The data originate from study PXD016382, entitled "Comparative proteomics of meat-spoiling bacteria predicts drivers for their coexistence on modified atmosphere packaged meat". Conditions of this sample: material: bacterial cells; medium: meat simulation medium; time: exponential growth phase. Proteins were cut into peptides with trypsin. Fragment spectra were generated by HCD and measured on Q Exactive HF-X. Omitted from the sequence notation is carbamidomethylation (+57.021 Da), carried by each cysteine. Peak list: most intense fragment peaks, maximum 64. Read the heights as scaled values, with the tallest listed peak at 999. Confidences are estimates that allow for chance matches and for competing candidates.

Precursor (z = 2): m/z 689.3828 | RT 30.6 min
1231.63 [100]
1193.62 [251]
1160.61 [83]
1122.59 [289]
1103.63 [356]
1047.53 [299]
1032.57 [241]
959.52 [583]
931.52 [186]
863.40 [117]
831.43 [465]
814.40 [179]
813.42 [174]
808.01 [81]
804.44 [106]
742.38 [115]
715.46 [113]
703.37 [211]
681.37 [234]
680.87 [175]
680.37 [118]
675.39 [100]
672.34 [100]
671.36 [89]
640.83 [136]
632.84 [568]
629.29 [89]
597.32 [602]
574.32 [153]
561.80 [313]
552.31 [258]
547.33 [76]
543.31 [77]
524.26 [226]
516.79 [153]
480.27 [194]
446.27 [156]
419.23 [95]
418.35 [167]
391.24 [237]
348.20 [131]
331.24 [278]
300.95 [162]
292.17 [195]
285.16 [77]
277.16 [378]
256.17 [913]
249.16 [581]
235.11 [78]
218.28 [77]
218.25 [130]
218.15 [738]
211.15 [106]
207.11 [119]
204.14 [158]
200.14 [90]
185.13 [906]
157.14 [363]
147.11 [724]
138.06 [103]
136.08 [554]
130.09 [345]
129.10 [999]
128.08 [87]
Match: LAAYKQEQDIAK
How sure: high
Modifications: none | Theoretical neutral mass: 1376.7300 Da | Matched intensity: 74% | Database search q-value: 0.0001 | Residues whose order the peaks leave open: none
Annotation: y1-H2O at 129.10, y1-NH3 at 130.09, Imm-Y at 136.08, y1 at 147.11, a2 at 157.14, b2 at 185.13, y2-H2O at 200.14, internal AY-CO at 207.11, y2 at 218.15, internal AY at 235.11, b3 at 256.17, internal YK at 292.17, y3 at 331.24, a4 at 391.24, b4 at 419.23, y4 at 446.27, y8 2+ at 480.27, b9 2+ at 524.26, b5 at 547.33, y9 2+ at 561.80, y5 at 574.32, y10 2+ at 597.32, y11 2+ at 632.84, b6 at 675.39, precursor-H2O 2+ at 680.37, precursor-NH3 2+ at 680.87, precursor-NH3 2+ iso1 at 681.37, y6 at 703.37, b7 at 804.44, y7-H2O at 813.42, y7-NH3 at 814.40, y7 at 831.43, y8 at 959.52, b9 at 1047.53, y9 at 1122.59, b10 at 1160.61, y10 at 1193.62, b11 at 1231.63